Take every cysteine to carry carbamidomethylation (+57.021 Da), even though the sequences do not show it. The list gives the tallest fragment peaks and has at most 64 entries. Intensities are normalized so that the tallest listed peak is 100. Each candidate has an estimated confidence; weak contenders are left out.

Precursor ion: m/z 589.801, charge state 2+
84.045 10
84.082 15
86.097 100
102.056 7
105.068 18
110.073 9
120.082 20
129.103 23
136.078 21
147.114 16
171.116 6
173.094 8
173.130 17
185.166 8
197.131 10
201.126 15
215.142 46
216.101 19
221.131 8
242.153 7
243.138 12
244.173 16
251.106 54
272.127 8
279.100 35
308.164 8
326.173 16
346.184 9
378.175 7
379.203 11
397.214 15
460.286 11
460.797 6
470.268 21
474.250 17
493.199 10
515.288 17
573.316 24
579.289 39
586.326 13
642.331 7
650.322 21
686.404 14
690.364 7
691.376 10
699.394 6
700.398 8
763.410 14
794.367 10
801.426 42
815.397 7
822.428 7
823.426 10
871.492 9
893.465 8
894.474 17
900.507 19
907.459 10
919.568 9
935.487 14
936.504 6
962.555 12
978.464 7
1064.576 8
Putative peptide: DYVDIVQGNR - 0.99
Theoretical neutral mass: 1177.5728 Da; Intensity explained: 36%; Bonds covered: 6 of 9; Protein: Procollagen-lysine,2-oxoglutarate 5-dioxygenase 2 (PLOD2, O00469); Protein's organism: Homo sapiens
Peak identities:
84.045 10 imm(Q-17)
84.082 15 ?
86.097 100 imm(L/I)
102.056 7 ?
105.068 18 ?
110.073 9 ?
120.082 20 ?
129.103 23 ?
136.078 21 imm(Y)
147.114 16 ?
171.116 6 ?
173.094 8 ?
173.130 17 ?
185.166 8 ?
197.131 10 ?
201.126 15 ?
215.142 46 ?
216.101 19 ?
221.131 8 ?
242.153 7 ?
243.138 12 ?
244.173 16 ?
251.106 54 a2
272.127 8 ?
279.100 35 b2
308.164 8 ?
326.173 16 ?
346.184 9 y3
378.175 7 b3
379.203 11 ?
397.214 15 ?
460.286 11 ?
460.797 6 ?
470.268 21 ?
474.250 17 y4
493.199 10 b4
515.288 17 ?
573.316 24 y5
579.289 39 ?
586.326 13 ?
642.331 7 ?
650.322 21 ?
686.404 14 y6
690.364 7 ?
691.376 10 ?
699.394 6 ?
700.398 8 ?
763.410 14 ?
794.367 10 ?
801.426 42 y7
815.397 7 b7-18
822.428 7 ?
823.426 10 ?
871.492 9 ?
893.465 8 ?
894.474 17 ?
900.507 19 y8
907.459 10 ?
919.568 9 ?
935.487 14 ?
936.504 6 ?
962.555 12 ?
978.464 7 ?
1064.576 8 ?

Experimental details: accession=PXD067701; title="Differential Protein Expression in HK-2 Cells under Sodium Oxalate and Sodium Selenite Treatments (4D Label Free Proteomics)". organism=Homo sapiens. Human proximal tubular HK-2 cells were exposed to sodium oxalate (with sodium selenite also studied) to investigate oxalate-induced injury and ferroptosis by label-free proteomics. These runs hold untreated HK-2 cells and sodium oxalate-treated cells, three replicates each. Protease for the digest: trypsin. Run on Q Exactive, fragmented with HCD.